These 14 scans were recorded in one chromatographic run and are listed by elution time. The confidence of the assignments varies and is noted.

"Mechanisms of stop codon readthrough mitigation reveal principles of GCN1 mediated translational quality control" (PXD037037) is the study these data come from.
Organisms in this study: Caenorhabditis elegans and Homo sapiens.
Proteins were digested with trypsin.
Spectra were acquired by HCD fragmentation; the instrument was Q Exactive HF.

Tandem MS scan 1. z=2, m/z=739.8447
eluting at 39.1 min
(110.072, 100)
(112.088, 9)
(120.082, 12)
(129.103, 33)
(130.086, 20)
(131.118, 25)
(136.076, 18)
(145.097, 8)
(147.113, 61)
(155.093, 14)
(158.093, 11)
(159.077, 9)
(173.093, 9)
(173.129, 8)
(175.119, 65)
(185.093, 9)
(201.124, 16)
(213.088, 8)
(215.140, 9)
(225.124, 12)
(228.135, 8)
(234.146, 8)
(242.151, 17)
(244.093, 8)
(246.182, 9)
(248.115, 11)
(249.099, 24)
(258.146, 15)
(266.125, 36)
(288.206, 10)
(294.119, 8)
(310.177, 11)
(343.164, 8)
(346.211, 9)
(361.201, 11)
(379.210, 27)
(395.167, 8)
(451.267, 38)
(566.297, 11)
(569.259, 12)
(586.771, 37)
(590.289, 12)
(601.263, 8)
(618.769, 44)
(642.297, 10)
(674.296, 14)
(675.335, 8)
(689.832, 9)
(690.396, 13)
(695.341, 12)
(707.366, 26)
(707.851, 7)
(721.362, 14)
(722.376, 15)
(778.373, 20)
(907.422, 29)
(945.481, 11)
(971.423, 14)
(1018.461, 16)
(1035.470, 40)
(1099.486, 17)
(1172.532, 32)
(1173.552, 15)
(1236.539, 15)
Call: LQHQEM[+15.9949]EDYLR selected as M+1 (90%)
Modified residues: oxidation on M6
Share of listed intensity explained: 46%
Peak labels: {"110.07": "H immonium", "112.09": "R-17 immonium", "136.08": "Y immonium", "158.09": "y1-17", "175.12": "y1", "225.12": "b2-17", "242.15": "b2", "288.21": "y2", "361.20": "b3-18", "379.21": "b3", "395.17": "int. HQE", "451.27": "y3", "566.30": "y4", "586.77": "y9-64^2+", "618.77": "y9^2+", "674.30": "y10-17^2+", "695.34": "y5", "778.37": "y6-64", "907.42": "y7-64", "971.42": "y7", "1099.49": "y8", "1236.54": "y9"}

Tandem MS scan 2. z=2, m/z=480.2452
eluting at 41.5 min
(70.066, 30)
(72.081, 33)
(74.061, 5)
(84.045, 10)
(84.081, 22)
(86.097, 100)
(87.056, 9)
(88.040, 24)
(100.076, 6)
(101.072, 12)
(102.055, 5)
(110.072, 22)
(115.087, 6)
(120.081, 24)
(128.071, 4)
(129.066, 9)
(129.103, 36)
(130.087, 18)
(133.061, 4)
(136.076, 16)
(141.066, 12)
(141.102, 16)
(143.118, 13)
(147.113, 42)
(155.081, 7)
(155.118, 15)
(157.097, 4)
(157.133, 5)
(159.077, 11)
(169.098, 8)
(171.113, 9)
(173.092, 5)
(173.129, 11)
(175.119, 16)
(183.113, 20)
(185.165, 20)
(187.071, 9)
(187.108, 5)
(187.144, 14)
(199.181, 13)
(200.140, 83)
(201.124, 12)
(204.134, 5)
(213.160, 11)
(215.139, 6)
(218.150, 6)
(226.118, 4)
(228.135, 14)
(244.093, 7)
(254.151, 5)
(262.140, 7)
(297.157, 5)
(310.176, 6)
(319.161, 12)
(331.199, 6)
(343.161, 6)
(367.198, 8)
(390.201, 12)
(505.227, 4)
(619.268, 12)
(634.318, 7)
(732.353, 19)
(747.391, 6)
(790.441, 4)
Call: NILNN[+0.9840]AGDK (90%); or NILN[+0.9840]NAGDK (5%)
Modified residues: deamidation on N5
Share of listed intensity explained: 47%
Protein: F-ATPase gamma subunit (CELE_Y69A2AR.18, Q95XJ0)
Organism: Caenorhabditis elegans
Peak labels (best match): {"84.08": "K-17 immonium", "86.10": "L/I immonium", "87.06": "a1", "88.04": "D immonium", "129.10": "y1-18", "130.09": "y1-17", "147.11": "y1", "200.14": "a2", "228.14": "b2", "244.09": "int. N[+0.9840]AG", "262.14": "y2", "319.16": "y3", "343.16": "int. LNN[+0.9840]", "390.20": "y4", "505.23": "y5", "619.27": "y6", "732.35": "y7"}

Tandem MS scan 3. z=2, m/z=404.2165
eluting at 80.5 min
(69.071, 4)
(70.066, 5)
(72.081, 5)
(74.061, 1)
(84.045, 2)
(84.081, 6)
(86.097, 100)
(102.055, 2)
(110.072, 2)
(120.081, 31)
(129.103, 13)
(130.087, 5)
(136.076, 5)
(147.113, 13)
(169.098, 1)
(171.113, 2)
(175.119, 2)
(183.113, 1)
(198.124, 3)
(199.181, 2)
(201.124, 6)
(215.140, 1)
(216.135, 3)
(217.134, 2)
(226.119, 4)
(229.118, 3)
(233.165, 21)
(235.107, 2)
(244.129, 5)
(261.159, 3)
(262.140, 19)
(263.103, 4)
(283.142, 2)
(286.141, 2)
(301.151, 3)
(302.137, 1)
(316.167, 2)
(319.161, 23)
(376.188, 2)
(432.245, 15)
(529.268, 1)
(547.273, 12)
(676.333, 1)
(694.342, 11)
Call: IFDLGN[+0.9840]K (99%)
Modified residues: deamidation on N6
Share of listed intensity explained: 86%
Protein: Large ribosomal subunit protein uL16 (rpl-10L, Q09533)
Organism: Caenorhabditis elegans
Peak labels: {"84.08": "K-17 immonium", "86.10": "L/I immonium", "120.08": "F immonium", "129.10": "y1-18", "130.09": "y1-17", "147.11": "y1", "171.11": "int. LG", "201.12": "int. DL-28", "229.12": "int. DL", "233.17": "a2", "235.11": "int. FD-28", "244.13": "y2-18", "261.16": "b2", "262.14": "y2", "263.10": "int. FD", "286.14": "int. DLG", "301.15": "y3-18", "302.14": "y3-17", "319.16": "y3", "376.19": "b3", "432.25": "y4", "547.27": "y5", "676.33": "y6-18", "694.34": "y6"}

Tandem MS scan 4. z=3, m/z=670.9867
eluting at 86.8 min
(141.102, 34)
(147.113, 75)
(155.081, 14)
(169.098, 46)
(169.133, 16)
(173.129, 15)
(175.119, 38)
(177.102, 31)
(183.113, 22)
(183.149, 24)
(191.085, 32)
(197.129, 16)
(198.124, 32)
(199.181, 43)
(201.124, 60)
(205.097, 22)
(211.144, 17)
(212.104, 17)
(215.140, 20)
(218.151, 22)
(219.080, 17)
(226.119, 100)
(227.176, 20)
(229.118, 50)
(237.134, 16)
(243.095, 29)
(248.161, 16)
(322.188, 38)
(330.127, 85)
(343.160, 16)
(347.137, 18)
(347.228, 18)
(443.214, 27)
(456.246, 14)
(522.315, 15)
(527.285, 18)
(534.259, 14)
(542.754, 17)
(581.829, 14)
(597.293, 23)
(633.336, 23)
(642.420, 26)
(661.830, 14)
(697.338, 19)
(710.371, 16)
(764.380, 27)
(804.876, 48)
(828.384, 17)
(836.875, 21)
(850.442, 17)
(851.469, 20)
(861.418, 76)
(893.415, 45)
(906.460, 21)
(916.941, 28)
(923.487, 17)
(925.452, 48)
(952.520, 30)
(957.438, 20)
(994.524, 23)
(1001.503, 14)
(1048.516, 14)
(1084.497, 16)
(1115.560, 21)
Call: PQISSRDDGQVMVM[+15.9949]EFR (90%); or PQISSRDDGQVM[+15.9949]VMEFR (10%)
Modified residues: oxidation on M14
Share of listed intensity explained: 33%
Protein: Disorganized muscle protein 1 (dim-1, Q18066)
Organism: Caenorhabditis elegans
Peak labels (best match): {"175.12": "y1", "198.12": "a2", "226.12": "b2", "322.19": "y2", "542.75": "b10^2+", "633.34": "y5-64", "697.34": "y5", "764.38": "y6-64", "804.88": "y14-64^2+", "828.38": "y6", "836.88": "y14^2+", "861.42": "y15-64^2+", "893.42": "y15^2+", "925.45": "y16-64^2+", "957.44": "y16^2+", "1084.50": "b10"}

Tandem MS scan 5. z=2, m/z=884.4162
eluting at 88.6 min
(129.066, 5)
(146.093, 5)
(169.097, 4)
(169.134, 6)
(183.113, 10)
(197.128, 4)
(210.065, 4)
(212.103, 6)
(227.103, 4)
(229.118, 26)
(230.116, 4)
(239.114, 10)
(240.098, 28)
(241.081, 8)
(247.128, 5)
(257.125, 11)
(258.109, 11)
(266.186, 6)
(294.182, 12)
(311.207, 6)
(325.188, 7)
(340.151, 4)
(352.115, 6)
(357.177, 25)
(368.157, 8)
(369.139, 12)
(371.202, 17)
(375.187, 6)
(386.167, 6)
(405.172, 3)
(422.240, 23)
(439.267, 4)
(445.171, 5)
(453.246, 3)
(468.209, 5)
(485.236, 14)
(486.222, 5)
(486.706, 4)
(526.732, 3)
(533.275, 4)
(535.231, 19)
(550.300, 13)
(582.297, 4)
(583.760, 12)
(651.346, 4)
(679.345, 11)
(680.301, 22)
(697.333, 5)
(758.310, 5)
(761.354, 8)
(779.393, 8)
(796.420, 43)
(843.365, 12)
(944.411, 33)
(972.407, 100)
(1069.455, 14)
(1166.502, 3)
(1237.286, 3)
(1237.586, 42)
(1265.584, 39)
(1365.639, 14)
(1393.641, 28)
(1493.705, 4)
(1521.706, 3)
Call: VDRPD[-18.0106]DYEPPVQQEV (40%); or VDRPDD[-18.0106]YEPPVQQEV (40%)
Protein: Small ribosomal subunit protein eS1 (rps-3A, P48154)
Organism: Caenorhabditis elegans
Peak labels (best match): {"169.13": "int. PV-28", "197.13": "int. PV", "227.10": "int. EP", "229.12": "y2-18", "230.12": "int. QE-28", "240.10": "int. QE-18", "247.13": "y2", "257.13": "int. QQ", "258.11": "int. QE", "294.18": "int. PPV", "325.19": "int. PVQ", "357.18": "y3-18", "368.16": "int. QQE-18", "371.20": "b3", "375.19": "y3", "386.17": "int. QQE", "422.24": "int. PPVQ", "453.25": "int. PVQQ", "485.24": "y4-18", "486.22": "y4-17", "486.71": "b8^2+", "535.23": "b9^2+", "550.30": "int. PPVQQ", "583.76": "b10^2+", "679.35": "int. PPVQQE", "680.30": "b6", "697.33": "b12^2+", "761.35": "b13^2+", "779.39": "y7-17", "796.42": "y7", "843.37": "b7", "944.41": "a8", "972.41": "b8", "1069.46": "b9", "1166.50": "b10", "1237.59": "a11", "1265.58": "b11", "1365.64": "a12", "1393.64": "b12", "1493.71": "a13", "1521.71": "b13"}

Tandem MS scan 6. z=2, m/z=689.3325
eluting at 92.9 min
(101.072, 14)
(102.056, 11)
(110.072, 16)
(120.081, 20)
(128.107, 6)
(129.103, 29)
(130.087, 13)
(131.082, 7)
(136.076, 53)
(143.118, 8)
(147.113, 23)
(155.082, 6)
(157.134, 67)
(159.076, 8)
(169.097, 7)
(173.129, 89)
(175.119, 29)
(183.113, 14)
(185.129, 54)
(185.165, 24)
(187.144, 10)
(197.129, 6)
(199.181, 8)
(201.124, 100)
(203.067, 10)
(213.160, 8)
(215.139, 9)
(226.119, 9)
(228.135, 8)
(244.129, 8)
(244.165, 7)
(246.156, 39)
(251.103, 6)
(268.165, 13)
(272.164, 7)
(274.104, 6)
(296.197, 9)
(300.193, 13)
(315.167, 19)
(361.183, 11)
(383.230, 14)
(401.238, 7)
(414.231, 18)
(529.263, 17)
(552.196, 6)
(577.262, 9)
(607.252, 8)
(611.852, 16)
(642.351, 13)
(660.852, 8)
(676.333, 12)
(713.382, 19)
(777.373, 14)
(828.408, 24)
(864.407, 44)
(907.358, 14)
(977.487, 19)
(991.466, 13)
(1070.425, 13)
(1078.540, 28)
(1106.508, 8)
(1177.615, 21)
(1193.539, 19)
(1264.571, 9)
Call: LASDYDALDVAN[-17.0265]K (75%)
Peak labels: {"129.10": "y1-18", "130.09": "y1-17", "136.08": "Y immonium", "147.11": "y1", "157.13": "a2", "185.13": "b2", "226.12": "y2-18", "244.13": "y2", "244.17": "a3", "272.16": "b3", "274.10": "int. ASD", "315.17": "y3", "414.23": "y4", "529.26": "y5", "642.35": "y6", "713.38": "y7", "828.41": "y8", "991.47": "y9", "1106.51": "y10", "1193.54": "y11", "1264.57": "y12"}

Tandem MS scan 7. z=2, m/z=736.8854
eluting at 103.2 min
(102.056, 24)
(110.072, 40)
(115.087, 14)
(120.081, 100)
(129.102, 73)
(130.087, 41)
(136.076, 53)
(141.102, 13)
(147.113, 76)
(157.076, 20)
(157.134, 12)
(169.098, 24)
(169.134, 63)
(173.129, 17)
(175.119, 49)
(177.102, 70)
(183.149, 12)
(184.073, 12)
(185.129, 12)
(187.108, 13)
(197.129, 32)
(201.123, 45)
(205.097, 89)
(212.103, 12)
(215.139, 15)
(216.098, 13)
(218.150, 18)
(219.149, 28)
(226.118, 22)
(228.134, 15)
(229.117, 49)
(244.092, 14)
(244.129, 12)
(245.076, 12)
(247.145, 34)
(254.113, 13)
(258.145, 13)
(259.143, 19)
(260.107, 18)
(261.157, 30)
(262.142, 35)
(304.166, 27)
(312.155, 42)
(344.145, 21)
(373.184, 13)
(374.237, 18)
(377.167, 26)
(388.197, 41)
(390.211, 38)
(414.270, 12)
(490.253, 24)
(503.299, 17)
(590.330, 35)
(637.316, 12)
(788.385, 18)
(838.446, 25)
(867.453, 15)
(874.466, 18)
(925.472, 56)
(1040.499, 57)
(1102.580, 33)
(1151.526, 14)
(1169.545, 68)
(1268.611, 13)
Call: SSPVDLSNDALLNK (90%)
Modified residues: none
Share of listed intensity explained: 16%
Protein: T-complex protein 1 subunit delta (cct-4, P47208)
Organism: Caenorhabditis elegans
Peak labels: {"129.10": "y1-18", "130.09": "y1-17", "147.11": "y1", "244.13": "a3", "254.11": "b3-18", "261.16": "y2", "374.24": "y3", "874.47": "y8", "1102.58": "y10"}

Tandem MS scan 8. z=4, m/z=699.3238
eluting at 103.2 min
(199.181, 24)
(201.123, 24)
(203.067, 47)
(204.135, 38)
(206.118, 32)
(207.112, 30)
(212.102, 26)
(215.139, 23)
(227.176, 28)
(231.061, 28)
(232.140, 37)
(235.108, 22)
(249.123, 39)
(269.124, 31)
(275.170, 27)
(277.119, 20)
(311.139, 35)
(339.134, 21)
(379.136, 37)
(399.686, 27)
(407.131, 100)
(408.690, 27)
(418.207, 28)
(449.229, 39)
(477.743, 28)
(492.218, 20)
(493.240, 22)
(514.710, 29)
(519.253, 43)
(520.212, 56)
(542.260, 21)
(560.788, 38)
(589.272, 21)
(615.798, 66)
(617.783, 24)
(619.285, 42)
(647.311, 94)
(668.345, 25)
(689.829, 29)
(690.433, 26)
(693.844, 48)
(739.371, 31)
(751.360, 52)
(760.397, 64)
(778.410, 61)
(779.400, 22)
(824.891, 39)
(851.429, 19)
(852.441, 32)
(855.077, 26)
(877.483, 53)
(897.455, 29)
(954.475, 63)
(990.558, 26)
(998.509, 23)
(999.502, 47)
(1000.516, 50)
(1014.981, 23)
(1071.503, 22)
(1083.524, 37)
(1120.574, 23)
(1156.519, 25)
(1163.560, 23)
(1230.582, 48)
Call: DDPNSHVHGSVFDGVFEGHIQTGEGR selected as M+1 (99%)
Modified residues: none
Share of listed intensity explained: 39%
Protein: Disintegrin and metalloproteinase domain-containing protein 10 homolog (sup-17, G5EFD9)
Organism: Caenorhabditis elegans
Peak labels: {"203.07": "a2", "231.06": "b2", "232.14": "y2", "418.21": "y4", "449.23": "y8^2+", "477.74": "y9^2+", "514.71": "b10-18^2+", "519.25": "y5", "542.26": "y10^2+", "615.80": "y11^2+", "647.31": "y6", "693.84": "y13^2+", "751.36": "y14^2+", "760.40": "y7", "824.89": "y15^2+", "855.08": "y24^3+", "897.46": "y8", "954.48": "y9", "1014.98": "y19^2+", "1083.52": "y10", "1230.58": "y11"}

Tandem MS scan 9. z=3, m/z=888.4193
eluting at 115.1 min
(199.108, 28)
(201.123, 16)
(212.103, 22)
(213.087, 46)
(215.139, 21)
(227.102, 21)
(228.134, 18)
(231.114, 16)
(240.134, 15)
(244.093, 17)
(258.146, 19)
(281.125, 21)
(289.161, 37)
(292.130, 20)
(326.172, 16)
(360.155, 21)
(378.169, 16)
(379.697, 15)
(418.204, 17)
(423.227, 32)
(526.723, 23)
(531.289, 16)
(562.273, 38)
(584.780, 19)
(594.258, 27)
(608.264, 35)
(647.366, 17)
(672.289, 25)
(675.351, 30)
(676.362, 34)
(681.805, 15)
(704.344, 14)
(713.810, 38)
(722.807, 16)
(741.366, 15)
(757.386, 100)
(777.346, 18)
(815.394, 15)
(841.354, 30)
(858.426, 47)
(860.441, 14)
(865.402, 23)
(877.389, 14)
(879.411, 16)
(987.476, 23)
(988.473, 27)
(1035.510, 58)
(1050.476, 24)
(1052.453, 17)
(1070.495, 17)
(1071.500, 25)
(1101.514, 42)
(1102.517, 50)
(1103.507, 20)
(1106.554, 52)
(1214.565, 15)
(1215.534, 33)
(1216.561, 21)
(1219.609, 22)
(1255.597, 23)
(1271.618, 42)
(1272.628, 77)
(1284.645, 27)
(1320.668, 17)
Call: PTM[+15.9949]AATHDPNYQTLAGLNDNVFEK (90%)
Modified residues: oxidation on M3
Share of listed intensity explained: 27%
Peak labels: {"199.11": "b2", "258.15": "y2-18", "423.23": "y3", "526.72": "b10^2+", "608.26": "b11^2+", "672.29": "b12^2+", "713.81": "b13-18^2+", "722.81": "b13^2+", "841.35": "b8", "865.40": "y7", "1035.51": "y9", "1052.45": "b10", "1071.50": "b20^2+", "1106.55": "y10", "1219.61": "y11", "1320.67": "y12"}

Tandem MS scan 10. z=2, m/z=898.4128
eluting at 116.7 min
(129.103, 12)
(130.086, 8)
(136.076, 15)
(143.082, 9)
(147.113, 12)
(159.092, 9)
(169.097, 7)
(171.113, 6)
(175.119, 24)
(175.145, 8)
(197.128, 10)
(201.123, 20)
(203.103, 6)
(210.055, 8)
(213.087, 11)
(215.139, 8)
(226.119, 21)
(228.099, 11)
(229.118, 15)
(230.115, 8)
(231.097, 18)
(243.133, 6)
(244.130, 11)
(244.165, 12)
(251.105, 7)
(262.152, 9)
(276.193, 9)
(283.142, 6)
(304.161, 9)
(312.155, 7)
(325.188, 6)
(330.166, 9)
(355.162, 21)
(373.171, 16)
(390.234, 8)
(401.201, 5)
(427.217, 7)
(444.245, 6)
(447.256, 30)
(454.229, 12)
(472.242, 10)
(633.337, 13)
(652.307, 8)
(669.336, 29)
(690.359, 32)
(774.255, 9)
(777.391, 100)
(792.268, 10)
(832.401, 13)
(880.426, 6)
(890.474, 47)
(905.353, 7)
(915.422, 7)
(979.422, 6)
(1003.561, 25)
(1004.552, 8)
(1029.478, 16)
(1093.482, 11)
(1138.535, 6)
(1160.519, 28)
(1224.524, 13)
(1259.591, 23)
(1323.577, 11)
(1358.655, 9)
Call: AATEVVMNM[+15.9949]YPFYSR selected as M+1 (98%)
Modified residues: oxidation on M9
Share of listed intensity explained: 38%
Protein: DNA replication licensing factor MCM2 (mcm-2, Q9XXI9)
Organism: Caenorhabditis elegans
Peak labels: {"136.08": "Y immonium", "143.08": "b2", "175.12": "y1", "226.12": "b3-18", "244.13": "b3", "262.15": "y2", "312.16": "int. TEV-18", "330.17": "int. TEV", "355.16": "b4-18", "373.17": "b4", "401.20": "int. ATEV", "444.25": "a5", "454.23": "b5-18", "472.24": "b5", "652.31": "y5-17", "669.34": "y5", "832.40": "y6", "1029.48": "y8-64", "1093.48": "y8", "1160.52": "y9-64", "1224.52": "y9", "1259.59": "y10-64", "1323.58": "y10", "1358.66": "y11-64"}

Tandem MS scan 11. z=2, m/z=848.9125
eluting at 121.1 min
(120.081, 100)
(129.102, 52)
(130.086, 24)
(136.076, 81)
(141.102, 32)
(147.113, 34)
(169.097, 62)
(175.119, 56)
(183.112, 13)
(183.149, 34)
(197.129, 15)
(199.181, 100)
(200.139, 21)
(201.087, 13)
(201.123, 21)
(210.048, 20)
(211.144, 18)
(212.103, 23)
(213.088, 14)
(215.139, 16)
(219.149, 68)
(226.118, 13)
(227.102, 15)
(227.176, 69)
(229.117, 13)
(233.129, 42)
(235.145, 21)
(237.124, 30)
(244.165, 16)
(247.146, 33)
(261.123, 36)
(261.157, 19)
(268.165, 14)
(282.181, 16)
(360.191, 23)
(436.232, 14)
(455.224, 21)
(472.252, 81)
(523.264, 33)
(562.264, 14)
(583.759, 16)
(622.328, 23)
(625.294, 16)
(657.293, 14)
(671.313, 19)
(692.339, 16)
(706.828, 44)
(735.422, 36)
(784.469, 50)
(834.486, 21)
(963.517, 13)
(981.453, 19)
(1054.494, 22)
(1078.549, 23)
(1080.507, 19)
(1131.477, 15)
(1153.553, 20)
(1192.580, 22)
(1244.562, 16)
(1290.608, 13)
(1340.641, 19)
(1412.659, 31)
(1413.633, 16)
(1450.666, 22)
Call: FVEENDEVLVSGFGR (99%)
Modified residues: none
Share of listed intensity explained: 26%
Protein: Small ribosomal subunit protein uS12 (rps-23, Q19877)
Organism: Caenorhabditis elegans
Peak labels: {"120.08": "F immonium", "175.12": "y1", "219.15": "a2", "247.15": "b2", "436.23": "y4", "523.26": "y5", "622.33": "y6", "735.42": "y7", "834.49": "y8", "963.52": "y9", "1078.55": "y10", "1192.58": "y11", "1244.56": "b11-17", "1450.67": "y13"}

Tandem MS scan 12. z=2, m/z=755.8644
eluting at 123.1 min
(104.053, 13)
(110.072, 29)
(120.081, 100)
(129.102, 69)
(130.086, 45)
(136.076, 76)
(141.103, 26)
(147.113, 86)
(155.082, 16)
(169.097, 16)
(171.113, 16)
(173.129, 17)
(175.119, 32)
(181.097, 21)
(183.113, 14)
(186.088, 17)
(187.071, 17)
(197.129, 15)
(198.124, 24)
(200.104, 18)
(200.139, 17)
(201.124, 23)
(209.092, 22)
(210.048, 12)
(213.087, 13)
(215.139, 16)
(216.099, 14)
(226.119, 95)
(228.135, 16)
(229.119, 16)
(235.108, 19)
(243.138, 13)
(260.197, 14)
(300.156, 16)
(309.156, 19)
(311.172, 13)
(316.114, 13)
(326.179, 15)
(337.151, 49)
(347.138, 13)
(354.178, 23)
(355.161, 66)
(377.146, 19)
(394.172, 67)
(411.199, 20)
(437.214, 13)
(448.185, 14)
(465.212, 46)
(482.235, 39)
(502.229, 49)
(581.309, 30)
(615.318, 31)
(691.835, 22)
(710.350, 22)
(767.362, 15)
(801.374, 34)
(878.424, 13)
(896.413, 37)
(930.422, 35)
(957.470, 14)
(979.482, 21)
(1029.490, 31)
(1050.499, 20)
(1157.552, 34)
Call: AQM[+15.9949]LATLDVMMGGR selected as M+1 (40%)
Peak labels: {"104.05": "M immonium", "175.12": "y1", "200.10": "b2", "347.14": "b3", "878.42": "y8", "979.48": "y9", "1050.50": "y10"}

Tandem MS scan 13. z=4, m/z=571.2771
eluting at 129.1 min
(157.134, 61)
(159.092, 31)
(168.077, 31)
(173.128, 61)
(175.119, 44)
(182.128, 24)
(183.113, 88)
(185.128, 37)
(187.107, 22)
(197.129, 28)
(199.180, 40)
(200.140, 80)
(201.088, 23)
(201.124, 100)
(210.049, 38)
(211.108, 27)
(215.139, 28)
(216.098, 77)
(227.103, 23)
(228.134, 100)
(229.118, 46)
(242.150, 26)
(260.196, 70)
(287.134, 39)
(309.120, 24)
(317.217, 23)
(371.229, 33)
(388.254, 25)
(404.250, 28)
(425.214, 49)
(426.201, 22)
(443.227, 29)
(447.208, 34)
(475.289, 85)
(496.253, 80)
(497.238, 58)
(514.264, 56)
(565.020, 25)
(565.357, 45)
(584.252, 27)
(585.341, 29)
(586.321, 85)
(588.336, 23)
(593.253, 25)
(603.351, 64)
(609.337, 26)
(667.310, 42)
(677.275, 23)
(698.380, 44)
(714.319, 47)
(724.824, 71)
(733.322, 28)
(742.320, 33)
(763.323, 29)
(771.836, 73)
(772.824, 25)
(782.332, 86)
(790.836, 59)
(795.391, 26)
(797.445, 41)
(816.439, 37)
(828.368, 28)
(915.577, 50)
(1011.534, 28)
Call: QVSQALIDLETNDDVQSQLK, carrying a calcium ion in place of two protons (+37.947 Da) at an undetermined site (90%)
Protein: Small ribosomal subunit protein eS7 (rps-7, Q23312)
Organism: Caenorhabditis elegans
Peak labels: {"157.13": "int. AL-28", "185.13": "int. AL", "187.11": "int. VS", "200.14": "a2", "201.12": "int. ID-28", "211.11": "b2-17", "216.10": "int. SQ", "228.13": "b2", "229.12": "int. ID", "242.15": "int. QL", "260.20": "y2", "287.13": "int. SQA", "371.23": "y3-17", "388.25": "y3", "425.21": "b4-18", "426.20": "b4-17", "443.23": "b4", "475.29": "y4", "496.25": "b5-18", "497.24": "b5-17", "514.26": "b5", "584.25": "y10-18^2+", "585.34": "y5-18", "586.32": "y5-17", "593.25": "y10^2+", "603.35": "y5", "609.34": "b6-18", "714.32": "y12^2+", "763.32": "y13-17^2+", "771.84": "y13^2+", "828.37": "y14^2+"}

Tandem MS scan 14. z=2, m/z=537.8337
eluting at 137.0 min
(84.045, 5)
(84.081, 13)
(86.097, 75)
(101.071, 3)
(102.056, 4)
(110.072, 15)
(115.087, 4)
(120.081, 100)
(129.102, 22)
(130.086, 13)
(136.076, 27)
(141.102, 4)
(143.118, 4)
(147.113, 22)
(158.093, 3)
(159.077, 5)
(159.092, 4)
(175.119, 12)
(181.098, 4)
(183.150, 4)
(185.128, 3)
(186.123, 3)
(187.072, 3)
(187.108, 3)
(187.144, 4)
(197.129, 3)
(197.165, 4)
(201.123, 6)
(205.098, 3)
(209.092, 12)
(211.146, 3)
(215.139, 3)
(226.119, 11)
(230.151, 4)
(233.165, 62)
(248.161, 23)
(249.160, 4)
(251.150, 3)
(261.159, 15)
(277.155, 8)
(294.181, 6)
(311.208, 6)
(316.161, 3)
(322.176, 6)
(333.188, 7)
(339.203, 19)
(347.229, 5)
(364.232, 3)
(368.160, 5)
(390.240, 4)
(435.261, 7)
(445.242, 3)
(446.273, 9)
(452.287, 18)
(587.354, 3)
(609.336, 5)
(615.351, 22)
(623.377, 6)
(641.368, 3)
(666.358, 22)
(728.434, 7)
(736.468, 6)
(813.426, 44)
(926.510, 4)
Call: IPGAIYLSIK (98%)
Modified residues: none
Share of listed intensity explained: 38%
Protein: Zinc finger ZZ-type and EF-hand domain-containing protein 1 (ZZEF1, O43149)
Organism: Homo sapiens
Peak labels: {"84.08": "K-17 immonium", "86.10": "L/I immonium", "129.10": "y1-18", "130.09": "y1-17", "136.08": "Y immonium", "147.11": "y1", "183.15": "a2", "211.15": "b2", "226.12": "int. PGA", "311.21": "a4", "339.20": "b4", "347.23": "y3", "390.24": "int. IYL", "452.29": "b5", "587.35": "a6", "615.35": "b6", "623.38": "y5", "728.43": "b7"}